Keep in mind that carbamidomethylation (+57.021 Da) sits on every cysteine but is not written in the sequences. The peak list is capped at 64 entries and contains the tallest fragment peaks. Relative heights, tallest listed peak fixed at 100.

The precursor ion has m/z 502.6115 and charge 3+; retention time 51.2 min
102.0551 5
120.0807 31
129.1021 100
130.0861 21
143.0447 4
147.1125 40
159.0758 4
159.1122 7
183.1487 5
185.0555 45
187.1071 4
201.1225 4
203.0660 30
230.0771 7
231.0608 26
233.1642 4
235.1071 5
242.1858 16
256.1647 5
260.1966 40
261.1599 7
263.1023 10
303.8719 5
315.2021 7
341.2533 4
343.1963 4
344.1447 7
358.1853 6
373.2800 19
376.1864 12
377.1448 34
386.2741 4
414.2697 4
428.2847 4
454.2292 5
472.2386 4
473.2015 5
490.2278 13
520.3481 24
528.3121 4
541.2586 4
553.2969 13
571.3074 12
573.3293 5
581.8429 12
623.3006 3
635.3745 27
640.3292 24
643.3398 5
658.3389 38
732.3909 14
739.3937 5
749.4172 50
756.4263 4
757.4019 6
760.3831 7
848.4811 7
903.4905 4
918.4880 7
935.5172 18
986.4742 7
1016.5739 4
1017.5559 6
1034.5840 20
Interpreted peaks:
mz,ion
120.0807,immonium F
129.1021,y1-H2O
130.0861,y1-NH3
147.1125,y1
159.1122,int VS-CO
187.1071,int VS
203.0660,a2
230.0771,int ND
231.0608,b2
233.1642,int FI-CO
235.1071,int DF-CO
242.1858,y2-H2O
260.1966,y2
261.1599,int FI
263.1023,int DF
315.2021,int KVS
341.2533,int IKV
344.1447,b3
373.2800,y3
376.1864,int DFI
377.1448,int NDF
414.2697,int KVSV
428.2847,int IKVS
454.2292,b4-H2O
472.2386,b4
490.2278,int NDFI
520.3481,y4
553.2969,b5-H2O
571.3074,b5
573.3293,y10-NH3 2+
581.8429,y10 2+
635.3745,y5
640.3292,b6-H2O
658.3389,b6
732.3909,y6-NH3
739.3937,b7-H2O
749.4172,y6
757.4019,b7
848.4811,y7
918.4880,y8-NH3
935.5172,y8
986.4742,b9
1016.5739,y9-H2O
1017.5559,y9-NH3
1034.5840,y9
Call: DDIKVSVNDFIIK, 99%
Mods: none
Monoisotopic mass: 1504.8137 Da
Bonds covered: 11 of 12
Measured neutral mass: 1504.813 Da
Order not shown by the fragments: none

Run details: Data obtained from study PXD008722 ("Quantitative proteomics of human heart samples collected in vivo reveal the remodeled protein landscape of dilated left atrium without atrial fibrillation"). Taxonomy: Homo sapiens. Experimental condition: material: right atrium biopsy; clinical group: mitral valve regurgitation; fraction: 8. Protein digestion was performed with trypsin. Fragmentation by HCD; spectra measured on Q Exactive.